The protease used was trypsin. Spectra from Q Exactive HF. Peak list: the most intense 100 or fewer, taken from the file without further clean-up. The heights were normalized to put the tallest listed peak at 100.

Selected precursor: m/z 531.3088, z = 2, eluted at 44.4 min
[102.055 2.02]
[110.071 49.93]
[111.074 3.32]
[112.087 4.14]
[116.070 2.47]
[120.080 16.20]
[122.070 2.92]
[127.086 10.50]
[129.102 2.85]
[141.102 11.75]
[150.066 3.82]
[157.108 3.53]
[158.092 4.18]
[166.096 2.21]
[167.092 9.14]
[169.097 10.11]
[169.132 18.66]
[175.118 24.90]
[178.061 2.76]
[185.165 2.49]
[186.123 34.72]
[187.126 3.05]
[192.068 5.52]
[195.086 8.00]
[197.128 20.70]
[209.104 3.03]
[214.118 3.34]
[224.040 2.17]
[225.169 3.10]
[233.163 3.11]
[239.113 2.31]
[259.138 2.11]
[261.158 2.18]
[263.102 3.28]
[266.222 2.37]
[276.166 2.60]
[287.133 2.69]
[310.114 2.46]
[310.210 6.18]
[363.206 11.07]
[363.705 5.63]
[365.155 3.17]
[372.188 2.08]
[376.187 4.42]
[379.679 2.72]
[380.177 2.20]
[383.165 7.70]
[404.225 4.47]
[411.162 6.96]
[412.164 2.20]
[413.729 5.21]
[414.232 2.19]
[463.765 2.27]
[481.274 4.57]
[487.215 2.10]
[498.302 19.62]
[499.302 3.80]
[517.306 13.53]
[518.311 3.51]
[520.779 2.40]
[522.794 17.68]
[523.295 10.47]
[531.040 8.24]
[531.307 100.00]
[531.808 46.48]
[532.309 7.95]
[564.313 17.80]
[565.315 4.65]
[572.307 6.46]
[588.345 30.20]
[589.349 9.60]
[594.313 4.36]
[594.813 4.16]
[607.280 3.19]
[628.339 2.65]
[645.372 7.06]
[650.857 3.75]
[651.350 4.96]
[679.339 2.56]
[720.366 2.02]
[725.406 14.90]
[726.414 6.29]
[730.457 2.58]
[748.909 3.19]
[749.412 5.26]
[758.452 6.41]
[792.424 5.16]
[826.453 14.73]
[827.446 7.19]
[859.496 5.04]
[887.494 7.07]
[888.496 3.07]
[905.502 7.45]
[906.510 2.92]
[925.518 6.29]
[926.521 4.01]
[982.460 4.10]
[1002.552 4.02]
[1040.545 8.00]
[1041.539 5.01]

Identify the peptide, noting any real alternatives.
#1 RLLDFLER: 0.99

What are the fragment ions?
prec^2+ at 531.31, prec^2+ iso1 at 531.81, y1 at 175.12, b4 at 498.30, y4 at 564.31, prec-NH3^2+ at 522.79, imm(F) at 120.08, prec-NH3^2+ iso1 at 523.30, prec^2+ iso2 at 532.31, y7 at 905.50, b7 at 887.49, b5 at 645.37, b6 at 758.45, y6 at 792.42, a7 at 859.50, y4 iso1 at 565.32, b4-NH3 at 481.27, int. LDF at 376.19, y1-NH3 at 158.09, imm(R-NH3) at 112.09, b4 iso1 at 499.30, y1-H2O at 157.11, b7 iso1 at 888.50, y7 iso1 at 906.51, y2-NH3 at 287.13, b5-NH3 at 628.34, a6 at 730.46, y5 at 679.34, imm(E) at 102.06

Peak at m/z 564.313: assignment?
Ion: y4. m/z: 564.313. Corresponds to the last 4 residues (FLER), charge 1+.

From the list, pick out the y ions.
y1, y4, y5, y6 and y7.

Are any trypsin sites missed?
1 skipped, after R1.